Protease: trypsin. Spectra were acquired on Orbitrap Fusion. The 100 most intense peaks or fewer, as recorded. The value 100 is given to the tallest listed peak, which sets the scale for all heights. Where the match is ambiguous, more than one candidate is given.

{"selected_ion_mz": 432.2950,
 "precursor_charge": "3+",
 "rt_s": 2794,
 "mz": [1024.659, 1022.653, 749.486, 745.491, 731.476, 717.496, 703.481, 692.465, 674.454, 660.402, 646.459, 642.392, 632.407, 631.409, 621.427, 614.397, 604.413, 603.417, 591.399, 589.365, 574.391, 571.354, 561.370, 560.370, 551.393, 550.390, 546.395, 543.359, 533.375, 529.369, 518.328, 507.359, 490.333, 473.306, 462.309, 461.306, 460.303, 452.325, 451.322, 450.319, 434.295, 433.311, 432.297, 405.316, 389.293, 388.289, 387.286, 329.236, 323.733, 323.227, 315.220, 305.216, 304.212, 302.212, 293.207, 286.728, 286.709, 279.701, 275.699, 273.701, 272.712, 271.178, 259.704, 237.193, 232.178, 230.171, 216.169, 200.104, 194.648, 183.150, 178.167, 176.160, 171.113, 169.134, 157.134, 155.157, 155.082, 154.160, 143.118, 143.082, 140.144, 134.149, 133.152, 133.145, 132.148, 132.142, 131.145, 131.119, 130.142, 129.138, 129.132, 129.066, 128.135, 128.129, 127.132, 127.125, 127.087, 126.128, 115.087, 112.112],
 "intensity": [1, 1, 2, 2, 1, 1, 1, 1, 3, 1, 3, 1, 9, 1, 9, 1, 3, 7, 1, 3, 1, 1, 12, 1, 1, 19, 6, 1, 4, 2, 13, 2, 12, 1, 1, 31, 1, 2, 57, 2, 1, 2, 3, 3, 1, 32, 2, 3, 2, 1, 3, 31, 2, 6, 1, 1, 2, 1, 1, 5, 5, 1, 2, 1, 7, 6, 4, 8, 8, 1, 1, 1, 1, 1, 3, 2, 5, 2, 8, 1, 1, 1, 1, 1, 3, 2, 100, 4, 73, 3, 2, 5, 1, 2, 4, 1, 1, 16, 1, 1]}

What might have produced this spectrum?
* LK(+304.21)GAAVK(+304.21) - very strong

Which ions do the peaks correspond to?
m/z 131.145: tag reporter
m/z 130.142: tag reporter
m/z 451.322: y1
m/z 305.216: whole tag
m/z 550.390: y2
m/z 126.128: tag reporter
m/z 561.370: int K(+304.21)GA
m/z 632.407: int K(+304.21)GAA
m/z 621.427: y3
m/z 200.104: int GAA
m/z 603.417: b3
m/z 302.212: b3^2+
m/z 546.395: b2
m/z 273.701: b2^2+
m/z 127.132: tag reporter
m/z 674.454: b4
m/z 646.459: a4
m/z 129.138: tag reporter
m/z 432.297: precursor^3+
m/z 132.148: tag reporter
m/z 132.142: tag reporter
m/z 129.132: tag reporter
m/z 433.311: y1-H2O
m/z 745.491: b5
m/z 452.325: y1 isotope
m/z 128.129: tag reporter
m/z 529.369: b2-NH3
m/z 749.486: y5
m/z 133.152: tag reporter
m/z 127.125: tag reporter
m/z 128.135: tag reporter
m/z 133.145: tag reporter
m/z 134.149: tag reporter
m/z 717.496: a5
m/z 434.295: y1-NH3
m/z 692.465: y4
m/z 293.207: b3-H2O^2+
m/z 551.393: y2 isotope
m/z 275.699: y2^2+
m/z 591.399: y6^2+

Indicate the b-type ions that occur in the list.
b2, b3, b4 and b5.